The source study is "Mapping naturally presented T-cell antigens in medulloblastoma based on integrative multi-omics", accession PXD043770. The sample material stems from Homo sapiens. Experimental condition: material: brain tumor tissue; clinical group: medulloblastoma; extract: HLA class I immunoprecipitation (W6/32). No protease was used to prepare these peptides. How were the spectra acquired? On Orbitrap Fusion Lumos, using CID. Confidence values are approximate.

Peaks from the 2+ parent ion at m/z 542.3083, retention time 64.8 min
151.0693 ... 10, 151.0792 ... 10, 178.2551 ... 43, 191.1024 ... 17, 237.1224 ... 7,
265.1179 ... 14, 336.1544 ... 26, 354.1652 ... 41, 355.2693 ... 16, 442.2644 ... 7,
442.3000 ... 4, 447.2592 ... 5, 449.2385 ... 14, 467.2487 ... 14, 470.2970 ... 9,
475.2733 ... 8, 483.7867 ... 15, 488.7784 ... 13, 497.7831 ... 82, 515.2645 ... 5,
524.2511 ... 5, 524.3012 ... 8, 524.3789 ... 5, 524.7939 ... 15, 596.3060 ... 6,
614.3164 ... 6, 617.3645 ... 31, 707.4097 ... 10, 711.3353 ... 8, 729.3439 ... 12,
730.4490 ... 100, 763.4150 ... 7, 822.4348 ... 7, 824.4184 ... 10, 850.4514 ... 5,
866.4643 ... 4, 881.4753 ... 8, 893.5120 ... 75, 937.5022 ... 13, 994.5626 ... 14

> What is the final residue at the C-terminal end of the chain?
A, that is, alanine.

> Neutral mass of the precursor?
1082.602 Da, where the mass equals 2 times (m/z − 1.00728).

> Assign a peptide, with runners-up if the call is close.
KIIDFIYTA, probability 99%

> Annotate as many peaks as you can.
191.1024 -> y2, 354.1652 -> y3, 467.2487 -> y4, 614.3164 -> y5, 729.3439 -> y6, 355.2693 -> b3, 470.2970 -> b4, 617.3645 -> b5, 730.4490 -> b6, 893.5120 -> b7, 447.2592 -> b7^2, 994.5626 -> b8, 497.7831 -> b8^2, 336.1544 -> y3-H2O, 449.2385 -> y4-H2O, 596.3060 -> y5-H2O, 711.3353 -> y6-H2O, 824.4184 -> y7-H2O, 937.5022 -> y8-H2O, 488.7784 -> b8-H2O^2, 442.3000 -> a4, 237.1224 -> internal YT-CO, 265.1179 -> internal YT

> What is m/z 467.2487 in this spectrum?
The signal at m/z 467.2487 is annotated y4: the last 4 residues (IYTA), charge 1+.

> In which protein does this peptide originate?
Kelch-like protein 9 (KLHL9, Q9P2J3), residues 105 to 113 (other genes whose proteins hold it: 1).

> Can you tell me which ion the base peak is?
m/z 730.4490 is labelled b6, which refers to the first 6 residues (KIIDFI), charge 1+.